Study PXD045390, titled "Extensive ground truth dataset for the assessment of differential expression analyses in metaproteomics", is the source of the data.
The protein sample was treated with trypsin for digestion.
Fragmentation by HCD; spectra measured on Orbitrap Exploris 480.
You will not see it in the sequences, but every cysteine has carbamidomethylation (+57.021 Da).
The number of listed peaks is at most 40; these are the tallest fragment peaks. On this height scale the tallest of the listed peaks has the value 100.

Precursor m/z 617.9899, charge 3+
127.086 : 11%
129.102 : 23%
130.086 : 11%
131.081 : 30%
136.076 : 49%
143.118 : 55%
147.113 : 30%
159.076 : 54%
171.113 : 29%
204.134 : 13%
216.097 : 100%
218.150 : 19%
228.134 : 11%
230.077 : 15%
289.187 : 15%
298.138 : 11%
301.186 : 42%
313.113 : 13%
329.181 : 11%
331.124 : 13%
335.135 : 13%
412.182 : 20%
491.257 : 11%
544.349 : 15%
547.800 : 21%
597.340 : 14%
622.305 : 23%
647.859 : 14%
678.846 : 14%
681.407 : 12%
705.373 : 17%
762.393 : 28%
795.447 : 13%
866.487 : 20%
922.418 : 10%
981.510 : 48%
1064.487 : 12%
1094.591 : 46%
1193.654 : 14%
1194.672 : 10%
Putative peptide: TGGLNDTVIDANHAALAAK
How sure: 99%
Modifications: none
Calculated mass: 1850.9486 Da
Share of listed intensity explained: 80%
Order taken from the database: T1-G2, A14-L16
Assignments:
127.086 : 11% "?"
129.102 : 23% "y1-H2O"
130.086 : 11% "y1-NH3"
131.081 : 30% "a2"
136.076 : 49% "?"
143.118 : 55% "internal-GL-CO"
147.113 : 30% "y1"
159.076 : 54% "b2"
171.113 : 29% "internal-GL"
204.134 : 13% "?"
216.097 : 100% "b3"
218.150 : 19% "y2"
228.134 : 11% "internal-LN"
230.077 : 15% "internal-ND"
289.187 : 15% "y3"
298.138 : 11% "?"
301.186 : 42% "a4"
313.113 : 13% "internal-NDT-H2O"
329.181 : 11% "b4"
331.124 : 13% "internal-NDT"
335.135 : 13% "?"
412.182 : 20% "?"
491.257 : 11% "y10(2+)"
544.349 : 15% "y6"
547.800 : 21% "y11(2+)"
597.340 : 14% "y12(2+)"
622.305 : 23% "?"
647.859 : 14% "y13(2+)"
678.846 : 14% "?"
681.407 : 12% "y7"
705.373 : 17% "y14(2+)"
762.393 : 28% "y15(2+)"
795.447 : 13% "y8"
866.487 : 20% "y9"
922.418 : 10% "?"
981.510 : 48% "y10"
1064.487 : 12% "?"
1094.591 : 46% "y11"
1193.654 : 14% "y12"
1194.672 : 10% "?"